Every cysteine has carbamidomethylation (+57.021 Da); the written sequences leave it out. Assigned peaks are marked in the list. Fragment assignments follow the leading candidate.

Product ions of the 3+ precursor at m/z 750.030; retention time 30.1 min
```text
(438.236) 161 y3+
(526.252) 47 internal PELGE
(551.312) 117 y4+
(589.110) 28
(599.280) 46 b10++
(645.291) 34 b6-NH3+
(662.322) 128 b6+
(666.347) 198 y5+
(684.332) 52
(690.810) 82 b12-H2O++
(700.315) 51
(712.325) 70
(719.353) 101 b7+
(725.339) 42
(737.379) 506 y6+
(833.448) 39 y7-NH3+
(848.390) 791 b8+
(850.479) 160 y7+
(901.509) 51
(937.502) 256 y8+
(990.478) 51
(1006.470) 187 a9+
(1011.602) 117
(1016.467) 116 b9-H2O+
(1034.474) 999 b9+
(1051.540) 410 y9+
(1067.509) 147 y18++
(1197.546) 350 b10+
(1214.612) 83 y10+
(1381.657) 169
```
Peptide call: NAHPELGEWYNSLADLYQK
Confidence: very strong
PTMs: none | Elemental formula: C102H146N26O32 | Calculated mass: 2247.0596 Da | Share of listed intensity explained: 89% | Cleavages seen: 12 of 18 | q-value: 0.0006 | Order not fixed by the main ion series: A2-L6, Y17-K19

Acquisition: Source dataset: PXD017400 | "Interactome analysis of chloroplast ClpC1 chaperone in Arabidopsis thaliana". This sample is of Arabidopsis thaliana origin. Conditions of this sample: material: rosette leaf, StrepTactin affinity eluate. Digestion protease: trypsin. The experiment used Q Exactive as its mass spectrometer.